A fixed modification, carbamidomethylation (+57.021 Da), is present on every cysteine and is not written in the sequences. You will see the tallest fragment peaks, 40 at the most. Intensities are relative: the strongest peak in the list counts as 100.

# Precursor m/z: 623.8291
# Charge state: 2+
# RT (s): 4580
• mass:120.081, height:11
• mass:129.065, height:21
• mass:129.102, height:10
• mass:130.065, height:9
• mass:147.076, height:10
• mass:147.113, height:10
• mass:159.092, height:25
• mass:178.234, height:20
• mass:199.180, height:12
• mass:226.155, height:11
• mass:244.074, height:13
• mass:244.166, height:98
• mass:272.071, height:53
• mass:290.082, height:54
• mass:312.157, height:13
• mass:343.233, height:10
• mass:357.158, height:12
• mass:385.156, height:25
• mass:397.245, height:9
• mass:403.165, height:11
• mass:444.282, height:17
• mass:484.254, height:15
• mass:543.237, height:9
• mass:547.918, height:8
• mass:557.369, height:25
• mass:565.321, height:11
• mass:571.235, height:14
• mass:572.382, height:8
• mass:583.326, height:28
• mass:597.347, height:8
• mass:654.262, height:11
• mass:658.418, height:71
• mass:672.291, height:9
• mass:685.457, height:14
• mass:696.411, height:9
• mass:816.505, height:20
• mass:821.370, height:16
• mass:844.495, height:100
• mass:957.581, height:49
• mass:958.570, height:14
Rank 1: ECIWTITVPK
Estimated probability: 0.99
Could also be: -
Modified residues: only the fixed ones | Formula: C57H91N13O16S | Monoisotopic mass: 1245.6427 Da | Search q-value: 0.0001 | Order not fixed by the main ion series: E1-C2
Identified fragments:
129.102 → y1-H2O
147.113 → y1
159.092 → immonium W
226.155 → y2-H2O
244.166 → y2
272.071 → b2-H2O
290.082 → b2
343.233 → y3
385.156 → b3-H2O
403.165 → b3
444.282 → y4
557.369 → y5
571.235 → b4-H2O
658.418 → y6
672.291 → b5-H2O
844.495 → y7
957.581 → y8

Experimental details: Enzymatic digestion was performed using trypsin. MS/MS on Orbitrap Fusion Lumos, fragmentation by HCD.